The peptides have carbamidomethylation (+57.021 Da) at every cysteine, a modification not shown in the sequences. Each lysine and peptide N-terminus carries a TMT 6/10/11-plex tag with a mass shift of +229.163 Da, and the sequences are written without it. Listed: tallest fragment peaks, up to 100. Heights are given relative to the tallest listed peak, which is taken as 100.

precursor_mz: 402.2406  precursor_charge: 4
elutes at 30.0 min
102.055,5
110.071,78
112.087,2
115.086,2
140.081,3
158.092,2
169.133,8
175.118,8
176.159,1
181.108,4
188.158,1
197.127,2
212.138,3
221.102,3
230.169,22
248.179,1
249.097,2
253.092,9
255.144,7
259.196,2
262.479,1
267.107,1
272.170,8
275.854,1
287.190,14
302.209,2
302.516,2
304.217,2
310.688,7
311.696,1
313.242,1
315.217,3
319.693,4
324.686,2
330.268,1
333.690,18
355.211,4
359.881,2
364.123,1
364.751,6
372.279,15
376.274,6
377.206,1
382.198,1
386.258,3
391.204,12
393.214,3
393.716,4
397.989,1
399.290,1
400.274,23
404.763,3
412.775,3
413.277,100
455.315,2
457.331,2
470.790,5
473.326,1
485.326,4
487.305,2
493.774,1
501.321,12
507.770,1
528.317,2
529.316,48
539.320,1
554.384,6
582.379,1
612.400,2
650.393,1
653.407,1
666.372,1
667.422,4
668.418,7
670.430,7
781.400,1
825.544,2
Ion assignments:
  175.118 y1+
  272.170 y2+
  315.217 y3++
  364.751 y4++
  825.544 y5+
  413.277 y5++
  275.854 y5+++
  470.790 y6++
  539.320 y7++
  359.881 y7+++
  287.190 b1+
  400.274 b2+
  529.316 b3+
  666.372 b4+
  333.690 b4++
  781.400 b5+
  391.204 b5++
  158.092 y1-NH3+
  255.144 y2-NH3+
  612.400 y3-NH3+
  404.763 y5-NH3++
  324.686 b4-H2O++
  382.198 b5-H2O++
  259.196 a1+
  372.279 a2+
  501.321 a3+
  169.133 PV-CO internal
  197.127 PV internal
  249.097 EH-H2O internal
  253.092 HD internal
  267.107 EH internal
  455.315 KP internal
  457.331 VK internal
  554.384 PVK internal
  102.055 immonium E
  110.071 immonium H
  112.087 immonium R-NH3
  230.169 whole tag
Candidates, best first:
  GIEHDPVKPR (99%)
Modifications: only the fixed ones | Molecular formula: C66[13C]8H122N18[15N]2O19 | Calculated monoisotopic mass: 1604.9404 Da | Precursor error: -4.4 ppm | Intensity explained: 82% | Bond coverage: 9 of 9 | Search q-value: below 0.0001 | From protein: DNA polymerase eta (Polh, Q9JJN0) | Position in protein: 303-312

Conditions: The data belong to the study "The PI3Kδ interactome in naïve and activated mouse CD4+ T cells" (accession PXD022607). organism=Mus musculus. Experimental condition: material: CD4+ T cell blasts; extract: streptavidin affinity purification; mixed: p110δ-AviTag vs control pull-down, unstimulated vs TCR-stimulated. Peptides were generated by digestion with trypsin. Instrument: Q Exactive Plus; fragmentation: HCD.